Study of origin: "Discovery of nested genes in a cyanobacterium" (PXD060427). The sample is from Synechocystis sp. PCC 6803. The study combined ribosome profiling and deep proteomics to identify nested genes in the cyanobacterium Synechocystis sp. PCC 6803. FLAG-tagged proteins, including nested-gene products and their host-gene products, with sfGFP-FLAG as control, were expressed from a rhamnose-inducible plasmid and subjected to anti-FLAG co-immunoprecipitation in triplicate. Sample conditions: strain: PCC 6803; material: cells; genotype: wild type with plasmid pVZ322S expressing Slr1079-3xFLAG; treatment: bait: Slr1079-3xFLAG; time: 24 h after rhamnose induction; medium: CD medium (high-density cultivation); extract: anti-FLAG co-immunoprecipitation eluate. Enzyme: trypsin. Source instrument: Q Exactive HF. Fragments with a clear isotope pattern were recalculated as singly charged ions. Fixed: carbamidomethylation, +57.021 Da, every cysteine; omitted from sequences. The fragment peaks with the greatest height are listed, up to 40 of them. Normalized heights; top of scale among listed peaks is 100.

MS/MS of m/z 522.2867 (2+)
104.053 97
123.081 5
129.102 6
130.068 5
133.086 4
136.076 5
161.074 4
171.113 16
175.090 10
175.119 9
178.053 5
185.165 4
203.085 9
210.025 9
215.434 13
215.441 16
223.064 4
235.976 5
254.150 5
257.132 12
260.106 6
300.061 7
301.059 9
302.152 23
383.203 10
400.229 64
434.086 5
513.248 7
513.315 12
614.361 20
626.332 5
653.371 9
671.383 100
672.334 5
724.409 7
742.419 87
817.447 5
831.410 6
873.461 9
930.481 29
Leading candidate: LGMAGTIPGAR, 0.99
Modifications: none
Chemical formula: C44H78N14O13S
Monoisotopic mass: 1042.5593 Da
Matched intensity: 79%
Backbone bonds with an ion: 8 of 10
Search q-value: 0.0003
Source protein: Small ribosomal subunit protein uS4 (rpsD, P48939)
Protein's organism: Synechocystis sp.
Stretches of unproven order: P8-A10
Annotated peaks: 104.053 is Imm-M, 171.113 is b2, 175.090 is internal MA-CO, 175.119 is y1, 203.085 is internal MA, 260.106 is internal GMA, 302.152 is b3, 383.203 is y4-NH3, 400.229 is y4, 513.248 is b6-H2O, 513.315 is y5, 614.361 is y6, 626.332 is b7-H2O, 653.371 is y7-H2O, 671.383 is y7, 724.409 is y8-H2O, 742.419 is y8, 873.461 is y9, 930.481 is y10